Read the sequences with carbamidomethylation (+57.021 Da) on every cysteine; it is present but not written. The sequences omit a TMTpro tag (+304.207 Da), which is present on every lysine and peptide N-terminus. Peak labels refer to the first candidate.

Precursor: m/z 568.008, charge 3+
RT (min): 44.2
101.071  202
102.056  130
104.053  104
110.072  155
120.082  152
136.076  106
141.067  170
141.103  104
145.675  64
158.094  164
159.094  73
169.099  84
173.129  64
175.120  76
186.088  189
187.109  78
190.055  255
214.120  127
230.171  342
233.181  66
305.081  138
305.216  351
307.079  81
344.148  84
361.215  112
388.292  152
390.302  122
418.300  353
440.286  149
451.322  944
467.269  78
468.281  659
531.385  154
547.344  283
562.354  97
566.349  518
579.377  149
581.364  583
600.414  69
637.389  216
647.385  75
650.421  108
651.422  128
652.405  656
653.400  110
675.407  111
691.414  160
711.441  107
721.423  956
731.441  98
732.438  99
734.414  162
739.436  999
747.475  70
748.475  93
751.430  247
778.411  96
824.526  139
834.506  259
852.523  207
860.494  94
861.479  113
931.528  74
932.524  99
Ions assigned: 136.076 [imm. Y]; 158.094 [int. NA-CO]; 186.088 [int. NA]; 214.120 [int. VN]; 305.216 [tag ion]; 440.286 [a1]; 451.322 [y1]; 468.281 [b1]; 566.349 [y2]; 581.364 [b2]; 637.389 [y3]; 652.405 [b3]; 711.441 [a4]; 721.423 [b4-H2O]; 734.414 [y4-NH3]; 739.436 [b4]; 751.430 [y4]; 824.526 [a5]; 834.506 [b5-H2O]; 852.523 [b5]
Call: YIASLVNADK (very high, 99%)
Monoisotopic mass: 1700.9958 Da
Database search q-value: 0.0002
From protein: Vacuolar protein sorting-associated protein 33B (Vps33b, P59016)
Protein positions: 94-103
Taxon: Mus musculus
Residues the ladder does not order: none

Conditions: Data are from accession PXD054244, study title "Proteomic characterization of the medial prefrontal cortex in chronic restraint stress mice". Species of origin: Mus musculus. Experimental condition: material: medial prefrontal cortex. Protease used: trypsin. Data acquired on Orbitrap Fusion Lumos.